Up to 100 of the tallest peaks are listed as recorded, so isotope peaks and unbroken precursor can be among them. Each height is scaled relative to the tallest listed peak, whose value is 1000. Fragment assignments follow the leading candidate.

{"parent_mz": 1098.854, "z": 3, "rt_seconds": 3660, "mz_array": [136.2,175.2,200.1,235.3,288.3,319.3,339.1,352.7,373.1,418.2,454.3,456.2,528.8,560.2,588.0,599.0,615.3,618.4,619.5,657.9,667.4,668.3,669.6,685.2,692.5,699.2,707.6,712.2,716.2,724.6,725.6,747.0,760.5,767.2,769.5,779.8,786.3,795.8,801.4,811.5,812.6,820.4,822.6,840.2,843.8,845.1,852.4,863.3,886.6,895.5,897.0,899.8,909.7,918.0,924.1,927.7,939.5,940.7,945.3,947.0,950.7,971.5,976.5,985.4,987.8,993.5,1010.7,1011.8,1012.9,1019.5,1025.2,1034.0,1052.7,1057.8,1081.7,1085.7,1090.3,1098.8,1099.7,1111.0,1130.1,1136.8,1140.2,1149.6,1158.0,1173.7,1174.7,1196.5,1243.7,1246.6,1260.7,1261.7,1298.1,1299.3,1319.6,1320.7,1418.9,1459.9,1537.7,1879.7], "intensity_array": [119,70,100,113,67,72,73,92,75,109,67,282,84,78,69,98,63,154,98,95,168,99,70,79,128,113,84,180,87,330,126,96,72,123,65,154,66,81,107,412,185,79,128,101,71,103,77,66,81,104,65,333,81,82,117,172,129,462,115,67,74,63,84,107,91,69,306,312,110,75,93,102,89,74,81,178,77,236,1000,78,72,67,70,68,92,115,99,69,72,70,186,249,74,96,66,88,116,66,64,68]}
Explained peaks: 175.2 = y(1), 288.3 = y(2), 456.2 = y(4), 667.4 = y(6), 724.6 = y(7), 811.5 = y(8), 1010.7 = y(10), 1173.7 = y(11), 1260.7 = y(12), 795.8 = y(15)++, 1246.6 = y(23)++, 1011.8 = y(28)+++, 993.5 = y(10)-NH3, 1243.7 = y(12)-NH3, 1052.7 = b(19)-H2O++, 939.5 = y(9) or y(18)++, 136.2 = imm. Y, 725.6 = y(7) isotope, 812.6 = y(8) isotope, 1174.7 = y(11) isotope
Top candidate: VYGQQQVMAHQM[Oxidation]SISMAQSYAQSGPNPALR 0.45; else VYGQQQVMAHQMSISM[Oxidation]AQSYAQSGPNPALR 0.35; else VYGQQQVM[Oxidation]AHQMSISMAQSYAQSGPNPALR 0.15
From protein: DUF305 domain-containing protein (BK022_10350, A0A1S1P4X6) | Location: 183-212 | Species: Methylorubrum extorquens

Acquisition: Source species: Methylorubrum extorquens PA1. Sample details: strain: PA1; material: bacterial cells. The digest was prepared with trypsin. Instrument: Orbitrap Fusion, HCD. The fragment scans are low resolution (about ±0.5 m/z).